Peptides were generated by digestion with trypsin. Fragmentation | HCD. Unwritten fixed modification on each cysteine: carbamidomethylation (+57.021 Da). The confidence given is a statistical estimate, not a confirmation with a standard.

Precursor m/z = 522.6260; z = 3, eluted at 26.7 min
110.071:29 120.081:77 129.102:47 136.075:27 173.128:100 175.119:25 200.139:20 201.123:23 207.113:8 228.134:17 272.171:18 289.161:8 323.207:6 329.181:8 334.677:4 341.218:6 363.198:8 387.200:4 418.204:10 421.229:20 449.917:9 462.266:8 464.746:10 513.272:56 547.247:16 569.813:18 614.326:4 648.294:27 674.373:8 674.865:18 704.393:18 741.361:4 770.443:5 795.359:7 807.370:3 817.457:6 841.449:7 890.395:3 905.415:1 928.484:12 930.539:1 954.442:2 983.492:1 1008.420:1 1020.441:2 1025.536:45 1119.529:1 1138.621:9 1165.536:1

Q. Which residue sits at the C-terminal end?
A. Arginine (R).

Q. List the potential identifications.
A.
- SIQVLPSHELVSTR: high

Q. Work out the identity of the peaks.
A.
- y1, 175.119
- y3, 363.198
- y4, 462.266
- y6, 704.393
- y7, 841.449
- y7^2, 421.229
- y8, 928.484
- y8^2, 464.746
- y9, 1025.536
- y9^2, 513.272
- y10, 1138.621
- y10^2, 569.813
- b2, 201.123
- b3, 329.181
- y12-H2O^2, 674.373
- y12-NH3^2, 674.865
- a2, 173.128
- int QV-CO, 200.139
- int QV, 228.134
- int IQV, 341.218
- immonium H, 110.071

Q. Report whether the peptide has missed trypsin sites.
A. None present.